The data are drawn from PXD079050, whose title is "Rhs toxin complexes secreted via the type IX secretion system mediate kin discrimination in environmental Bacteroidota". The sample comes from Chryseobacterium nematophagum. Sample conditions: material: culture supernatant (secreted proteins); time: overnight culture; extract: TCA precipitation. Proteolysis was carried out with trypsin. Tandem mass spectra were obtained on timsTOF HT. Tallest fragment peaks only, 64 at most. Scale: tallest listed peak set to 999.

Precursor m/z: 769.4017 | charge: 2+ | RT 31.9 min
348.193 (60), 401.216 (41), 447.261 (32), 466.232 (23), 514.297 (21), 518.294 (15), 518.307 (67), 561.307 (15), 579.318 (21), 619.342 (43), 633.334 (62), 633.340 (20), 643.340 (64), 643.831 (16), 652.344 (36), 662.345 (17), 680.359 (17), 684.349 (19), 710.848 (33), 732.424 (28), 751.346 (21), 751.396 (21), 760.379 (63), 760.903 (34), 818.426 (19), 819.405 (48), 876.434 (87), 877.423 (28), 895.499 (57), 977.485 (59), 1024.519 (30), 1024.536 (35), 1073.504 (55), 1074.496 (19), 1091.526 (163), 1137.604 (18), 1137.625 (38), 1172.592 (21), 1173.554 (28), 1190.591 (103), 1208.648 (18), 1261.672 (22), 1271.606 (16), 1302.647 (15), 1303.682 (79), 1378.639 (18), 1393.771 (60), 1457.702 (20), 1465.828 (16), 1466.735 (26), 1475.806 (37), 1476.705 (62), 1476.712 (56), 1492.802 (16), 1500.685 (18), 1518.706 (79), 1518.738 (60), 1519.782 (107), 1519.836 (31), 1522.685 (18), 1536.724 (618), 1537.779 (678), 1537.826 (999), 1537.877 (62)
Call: AYLVNTGWN[+0.9840]GTGKR (90%)
Modifications: deamidation on N9 | Formula: C68H104N20O21 | Calculated mass: 1536.7685 Da | Bond coverage: 9 of 13 | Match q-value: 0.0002 | Observed mass: 1536.789 Da
Explained peaks: [(518.307, "y5"), (633.334, "y6"), (819.405, "y7"), (876.434, "y8"), (977.485, "y9"), (1091.526, "y10"), (1190.591, "y11"), (1303.682, "y12"), (652.344, "y12^2"), (1466.735, "y13"), (348.193, "b3"), (447.261, "b4"), (561.307, "b5"), (662.345, "b6"), (1073.504, "y10-18"), (1074.496, "y10-17"), (1172.592, "y11-18"), (1173.554, "y11-17"), (643.340, "y12-18^2"), (643.831, "y12-17^2"), (760.379, "p-18^2"), (1537.779, "p")]